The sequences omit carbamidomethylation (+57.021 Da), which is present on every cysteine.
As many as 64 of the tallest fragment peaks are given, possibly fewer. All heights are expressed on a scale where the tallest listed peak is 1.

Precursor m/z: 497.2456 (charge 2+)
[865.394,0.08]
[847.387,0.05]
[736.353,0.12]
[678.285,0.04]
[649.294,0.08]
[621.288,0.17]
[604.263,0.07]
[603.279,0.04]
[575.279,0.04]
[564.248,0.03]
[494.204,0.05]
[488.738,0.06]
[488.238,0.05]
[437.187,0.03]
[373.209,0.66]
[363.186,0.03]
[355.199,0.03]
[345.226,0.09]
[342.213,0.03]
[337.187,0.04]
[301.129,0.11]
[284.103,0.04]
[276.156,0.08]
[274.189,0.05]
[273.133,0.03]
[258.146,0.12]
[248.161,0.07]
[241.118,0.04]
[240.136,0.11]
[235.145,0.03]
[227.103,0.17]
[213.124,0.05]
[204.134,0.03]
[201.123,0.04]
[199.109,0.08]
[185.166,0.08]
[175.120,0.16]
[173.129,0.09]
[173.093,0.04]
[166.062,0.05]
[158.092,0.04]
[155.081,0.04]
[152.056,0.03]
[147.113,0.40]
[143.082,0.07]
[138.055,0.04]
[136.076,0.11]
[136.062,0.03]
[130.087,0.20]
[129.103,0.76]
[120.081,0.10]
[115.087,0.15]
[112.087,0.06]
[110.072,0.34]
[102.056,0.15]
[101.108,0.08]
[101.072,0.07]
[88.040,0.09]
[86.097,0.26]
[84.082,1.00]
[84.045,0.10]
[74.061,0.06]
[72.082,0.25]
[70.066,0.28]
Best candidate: KETFDPEK (99%)
Mods: none
Chemical formula: C44H68N10O16
Calculated monoisotopic mass: 992.4815 Da
Error: -4.9 ppm
Intensity explained: 61%
Protein match: Coatomer subunit alpha (COPA, P53621)
Residues: 775-782
Taxon: Homo sapiens
Measured neutral mass: 992.477 Da
Cleavage: one end was not made by the enzyme
Fragment matches: 70.066 [immonium P], 74.061 [immonium T], 84.045 [immonium E-18], 84.082 [immonium K-17], 88.040 [immonium D], 101.108 [a1], 102.056 [immonium E], 120.081 [immonium F], 129.103 [y1-18], 130.087 [y1-17], 147.113 [y1], 240.136 [b2-18], 241.118 [b2-17], 258.146 [b2], 276.156 [y2], 355.199 [y3-18], 373.209 [y3], 488.238 [y4], 488.738 [parent-17(2+)], 603.279 [b5-18], 604.263 [b5-17], 621.288 [b5], 736.353 [y6], 847.387 [b7], 865.394 [y7]

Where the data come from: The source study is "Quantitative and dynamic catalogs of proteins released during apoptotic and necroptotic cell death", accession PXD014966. Derived from Homo sapiens. Recorded for this sample: treatment: vehicle (DMSO); time: 7 h; method: label-free. Proteins were subjected to digestion with trypsin. The fragmentation method was HCD.